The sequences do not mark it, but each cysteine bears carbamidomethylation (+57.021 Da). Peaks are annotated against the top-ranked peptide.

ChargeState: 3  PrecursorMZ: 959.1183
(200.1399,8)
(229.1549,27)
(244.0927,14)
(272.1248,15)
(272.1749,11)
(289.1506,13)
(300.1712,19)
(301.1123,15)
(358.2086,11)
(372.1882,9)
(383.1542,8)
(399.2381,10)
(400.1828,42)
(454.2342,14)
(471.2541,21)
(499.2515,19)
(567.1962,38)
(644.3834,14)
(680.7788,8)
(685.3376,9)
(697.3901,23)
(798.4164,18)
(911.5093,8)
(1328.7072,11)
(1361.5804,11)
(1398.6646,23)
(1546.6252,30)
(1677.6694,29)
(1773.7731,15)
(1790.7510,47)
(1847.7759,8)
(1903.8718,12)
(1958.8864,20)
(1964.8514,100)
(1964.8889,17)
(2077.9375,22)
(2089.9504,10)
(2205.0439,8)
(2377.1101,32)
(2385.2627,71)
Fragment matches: 1398.6646 -> y12 | 1964.8514 -> y17 | 2077.9375 -> y18 | 2377.1101 -> y20 | 272.1248 -> b3 | 400.1828 -> b4 | 499.2515 -> b5 | 685.3376 -> b6 | 798.4164 -> b7 | 911.5093 -> b8 | 383.1542 -> b4-NH3 | 372.1882 -> a4 | 471.2541 -> a5 | 301.1123 -> internal-GDQ | 399.2381 -> internal-VWL | 567.1962 -> internal-PGHCD
Hits: {"VGDQVWLIPGHCDPTVNMHNWMLGV": "90%"}
Modifications: only the fixed ones; Monoisotopic mass: 2874.3404 Da; Precursor error: -2.5 ppm; Cleavages seen: 7 of 24; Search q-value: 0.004; Taxon: Nematostella vectensis; Measured neutral mass: 2874.333 Da; Termini: one end was not made by the enzyme; Order not shown by the fragments: V1-D3, P9-D13, P14-V25

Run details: The biological source of the sample is Nematostella vectensis. Cleaved with trypsin. Data acquired on Q Exactive. Charge deconvolution was applied to those fragments whose charge was readable.